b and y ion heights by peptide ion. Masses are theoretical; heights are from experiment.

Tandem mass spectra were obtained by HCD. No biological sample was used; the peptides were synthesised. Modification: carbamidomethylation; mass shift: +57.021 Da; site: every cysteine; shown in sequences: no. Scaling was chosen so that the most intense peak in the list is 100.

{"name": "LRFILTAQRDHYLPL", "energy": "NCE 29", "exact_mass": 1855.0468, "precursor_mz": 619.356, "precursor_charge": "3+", "data": [[132.102,1,"y1"],[229.155,100,"y2"],[270.192,1,"b2"],[342.239,3,"y3"],[372.742,1,"b6++"],[417.261,1,"b3"],[530.345,1,"b4"],[550.340,1,"b9++"],[607.854,11,"b10++"],[643.429,1,"b5"],[676.383,24,"b11++"],[757.915,31,"b12++"],[793.938,1,"y13++"],[814.457,92,"b13++"],[871.989,1,"y14++"],[913.489,1,"y7"],[1214.700,1,"b10"]]}

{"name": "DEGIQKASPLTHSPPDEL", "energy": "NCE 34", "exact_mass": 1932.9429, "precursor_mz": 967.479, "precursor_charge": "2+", "data": [[245.077,14,"b2"],[302.098,43,"b3"],[415.182,10,"b4"],[473.224,15,"y4"],[543.241,4,"b5"],[570.277,100,"y5"],[657.309,7,"y6"],[742.373,9,"b7"],[794.368,3,"y7"],[829.405,8,"b8"],[837.410,2,"b16++"],[895.416,2,"y8"],[1105.552,4,"y10"],[1192.584,4,"y11"],[1263.622,4,"y12"],[1277.648,2,"b12"],[1364.680,5,"b13"],[1391.717,3,"y13"]]}

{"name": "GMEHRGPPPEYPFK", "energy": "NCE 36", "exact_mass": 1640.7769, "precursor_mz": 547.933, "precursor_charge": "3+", "data": [[147.113,50,"y1"],[189.069,14,"b2"],[294.181,32,"y2"],[306.140,13,"b5++"],[334.650,34,"b6++"],[383.177,45,"b7++"],[391.234,100,"y3"],[431.703,49,"b8++"],[439.226,6,"y7++"],[455.171,3,"b4"],[480.229,20,"b9++"],[544.751,75,"b10++"],[554.297,37,"y4"],[594.314,6,"y10++"],[611.272,13,"b5"],[626.282,37,"b11++"],[662.844,25,"y11++"],[668.293,24,"b6"],[674.809,2,"b12++"],[683.340,7,"y5"],[727.365,30,"y12++"],[748.343,3,"b13++"],[765.346,9,"b7"],[780.393,46,"y6"],[862.399,3,"b8"],[877.445,35,"y7"],[974.498,2,"y8"],[1031.520,7,"y9"],[1088.494,19,"b10"],[1251.557,10,"b11"]]}

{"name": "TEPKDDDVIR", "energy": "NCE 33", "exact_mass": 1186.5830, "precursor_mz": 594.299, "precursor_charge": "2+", "data": [[175.119,5,"y1"],[231.098,10,"b2"],[288.203,1,"y2"],[328.150,1,"b3"],[387.271,6,"y3"],[430.727,10,"y7++"],[479.254,100,"y8++"],[502.298,5,"y4"],[543.775,1,"y9++"],[617.325,6,"y5"],[732.352,24,"y6"],[801.326,1,"b7"],[860.447,9,"y7"],[900.395,1,"b8"],[957.500,28,"y8"]]}

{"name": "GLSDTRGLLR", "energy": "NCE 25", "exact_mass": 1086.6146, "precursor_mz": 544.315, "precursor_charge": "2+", "data": [[171.113,5,"b2"],[175.119,23,"y1"],[258.145,1,"b3"],[288.203,2,"y2"],[358.232,100,"y6++"],[401.287,2,"y3"],[415.746,3,"y7++"],[458.309,4,"y4"],[459.262,2,"y8++"],[630.321,3,"b6"],[913.510,18,"b9"]]}

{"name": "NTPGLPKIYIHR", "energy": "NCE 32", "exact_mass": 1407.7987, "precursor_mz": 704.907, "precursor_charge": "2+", "data": [[175.119,10,"y1"],[216.098,13,"b2"],[312.178,2,"y2"],[370.172,5,"b4"],[415.256,3,"y6++"],[425.262,4,"y3"],[463.782,17,"y7++"],[483.256,3,"b5"],[520.324,7,"y8++"],[548.835,3,"y9++"],[588.325,10,"y4"],[597.361,100,"y10++"],[647.885,4,"y11++"],[701.409,10,"y5"],[829.504,6,"y6"],[926.557,98,"y7"],[1039.641,4,"y8"],[1096.663,11,"y9"],[1193.715,50,"y10"]]}

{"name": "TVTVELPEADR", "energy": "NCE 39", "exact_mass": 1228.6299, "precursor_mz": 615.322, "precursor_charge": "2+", "data": [[175.119,100,"y1"],[201.123,59,"b2"],[294.143,5,"y5++"],[302.171,9,"b3"],[361.183,12,"y3"],[587.278,50,"y5"],[700.362,25,"y6"],[829.405,36,"y7"],[928.473,13,"y8"],[1029.521,30,"y9"]]}

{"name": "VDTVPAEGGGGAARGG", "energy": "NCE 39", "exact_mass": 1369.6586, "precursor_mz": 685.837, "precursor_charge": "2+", "data": [[215.103,40,"b2"],[289.162,3,"y3"],[316.150,36,"b3"],[360.199,2,"y4"],[415.219,1,"b4"],[430.204,1,"y11++"],[431.236,2,"y5"],[478.731,6,"y12++"],[488.258,3,"y6"],[528.265,1,"y13++"],[545.279,3,"y7"],[602.300,7,"y8"],[659.322,34,"y9"],[788.365,21,"y10"],[859.402,19,"y11"],[940.437,2,"b11"],[956.454,100,"y12"],[1055.523,2,"y13"],[1156.571,2,"y14"],[1271.597,1,"y15"]]}

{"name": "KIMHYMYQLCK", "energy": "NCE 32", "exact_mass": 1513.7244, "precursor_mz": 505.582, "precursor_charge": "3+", "data": [[147.113,42,"y1"],[242.186,2,"b2"],[255.646,14,"b4++"],[274.647,2,"y4++"],[307.143,94,"y2"],[337.178,19,"b5++"],[373.227,7,"b3"],[402.698,13,"b6++"],[420.228,67,"y3"],[421.699,2,"y6++"],[484.230,18,"b7++"],[503.230,3,"y7++"],[510.286,84,"b4"],[548.286,40,"y4"],[571.760,66,"y8++"],[604.801,3,"b9++"],[637.280,29,"y9++"],[673.349,23,"b5"],[693.822,31,"y10++"],[711.349,100,"y5"],[804.390,12,"b6"],[842.390,55,"y6"],[1005.453,38,"y7"],[1095.511,5,"b8"],[1142.512,6,"y8"]]}

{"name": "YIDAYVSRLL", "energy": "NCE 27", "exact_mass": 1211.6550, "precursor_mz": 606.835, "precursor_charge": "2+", "data": [[132.102,1,"y1"],[245.186,2,"y2"],[277.155,18,"b2"],[375.729,1,"y6++"],[392.182,18,"b3"],[401.287,2,"y3"],[463.219,6,"b4"],[484.745,2,"b8++"],[488.319,14,"y4"],[541.287,1,"b9++"],[587.388,23,"y5"],[626.282,2,"b5"],[725.350,1,"b6"],[750.451,30,"y6"],[821.488,21,"y7"],[936.515,100,"y8"],[968.484,3,"b8"],[1049.599,5,"y9"],[1081.568,1,"b9"]]}

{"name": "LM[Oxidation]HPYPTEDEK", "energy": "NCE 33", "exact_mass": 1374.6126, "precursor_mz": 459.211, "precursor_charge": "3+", "data": [[147.113,100,"y1"],[261.127,49,"b2"],[276.155,27,"y2"],[359.666,44,"y6++"],[391.182,24,"y3"],[398.186,57,"b3"],[520.225,23,"y4"],[621.273,58,"y5"],[658.302,22,"b5"],[718.325,88,"y6"],[978.441,19,"y8"]]}

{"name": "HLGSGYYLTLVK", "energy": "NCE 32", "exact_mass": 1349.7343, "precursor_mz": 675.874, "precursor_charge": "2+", "data": [[147.113,24,"y1"],[246.181,23,"y2"],[251.150,100,"b2"],[308.172,4,"b3"],[359.265,10,"y3"],[389.680,3,"b7++"],[395.204,3,"b4"],[446.222,6,"b8++"],[452.225,2,"b5"],[460.313,16,"y4"],[496.745,12,"b9++"],[553.287,1,"b10++"],[573.397,6,"y5"],[602.822,1,"b11++"],[607.345,1,"y11++"],[615.289,12,"b6"],[736.460,4,"y6"],[778.352,21,"b7"],[891.436,12,"b8"],[899.524,1,"y7"],[956.545,4,"y8"],[992.484,14,"b9"],[1043.577,5,"y9"],[1100.599,55,"y10"],[1105.568,12,"b10"],[1204.636,6,"b11"],[1213.683,18,"y11"]]}

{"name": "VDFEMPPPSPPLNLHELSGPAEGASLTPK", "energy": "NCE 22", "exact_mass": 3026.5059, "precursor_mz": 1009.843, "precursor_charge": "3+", "data": [[147.113,3,"y1"],[215.103,1,"b2"],[244.166,2,"y2"],[362.171,3,"b3"],[491.214,22,"b4"],[622.254,38,"b5"],[719.307,6,"b6"],[970.520,3,"y10"],[1000.444,3,"b9"],[1000.993,5,"b18++"],[1014.542,10,"y20++"],[1027.542,3,"y11"],[1106.584,3,"y22++"],[1114.574,2,"y12"],[1155.110,18,"y23++"],[1203.637,100,"y24++"]]}

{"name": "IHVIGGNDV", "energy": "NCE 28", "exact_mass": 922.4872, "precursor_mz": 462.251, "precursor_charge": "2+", "data": [[118.086,38,"y1"],[233.113,31,"y2"],[251.150,56,"b2"],[350.219,100,"b3"],[403.711,9,"b8++"],[463.303,48,"b4"],[520.324,18,"b5"],[577.346,19,"b6"],[691.389,37,"b7"],[806.416,67,"b8"]]}